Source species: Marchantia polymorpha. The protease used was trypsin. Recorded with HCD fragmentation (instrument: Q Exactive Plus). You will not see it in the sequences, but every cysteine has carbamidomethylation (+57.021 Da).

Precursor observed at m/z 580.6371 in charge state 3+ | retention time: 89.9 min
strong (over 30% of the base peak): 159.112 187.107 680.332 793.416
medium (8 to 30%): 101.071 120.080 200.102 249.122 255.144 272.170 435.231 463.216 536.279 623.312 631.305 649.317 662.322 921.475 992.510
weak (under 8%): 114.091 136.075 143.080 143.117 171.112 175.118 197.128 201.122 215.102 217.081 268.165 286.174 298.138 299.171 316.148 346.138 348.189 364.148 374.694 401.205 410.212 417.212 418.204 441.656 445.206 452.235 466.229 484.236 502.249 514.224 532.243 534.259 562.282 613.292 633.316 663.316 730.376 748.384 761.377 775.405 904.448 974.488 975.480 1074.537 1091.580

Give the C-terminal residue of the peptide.
R = arginine.

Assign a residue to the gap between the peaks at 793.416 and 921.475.
Gap: 128.059 | Match: glutamine (Q) | Residue mass: 128.059

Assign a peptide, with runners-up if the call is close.
  SVVDTFVAQLGSTYPR [firm]

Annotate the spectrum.
* 680.33 = y6
* 159.11 = a2
* 793.42 = y7
* 187.11 = b2
* 623.31 = y5
* 992.51 = y9
* 272.17 = y2
* 120.08 = imm(F)
* 921.48 = y8
* 435.23 = y3
* 200.10 = int. AQ
* 255.14 = y2-NH3
* 631.31 = b6-H2O
* 101.07 = imm(Q)
* 463.22 = int. VDTF
* 536.28 = y4
* 249.12 = int. TF
* 662.32 = y6-H2O
* 649.32 = b6
* 316.15 = int. VDT
* 1091.58 = y10
* 748.38 = b7
* 904.45 = y8-NH3
* 136.08 = imm(Y)
* 452.24 = y8-H2O++
* 346.14 = int. DTF-H2O
* 730.38 = b7-H2O
* 175.12 = y1
* 775.41 = y7-H2O
* 364.15 = int. DTF
* 298.14 = int. VDT-H2O
* 975.48 = y9-NH3
* 171.11 = int. VA
* 348.19 = int. TFV
* 215.10 = int. VD
* 286.17 = b3
* 484.24 = b5-H2O
* 143.12 = int. VA-CO
* 217.08 = int. DT
* 299.17 = int. VAQ
* 418.20 = y3-NH3
* 502.25 = b5
* 401.21 = b4
* 268.17 = b3-H2O

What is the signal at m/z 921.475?
The signal at m/z 921.475 is annotated y8: the last 8 residues (QLGSTYPR), charge 1+.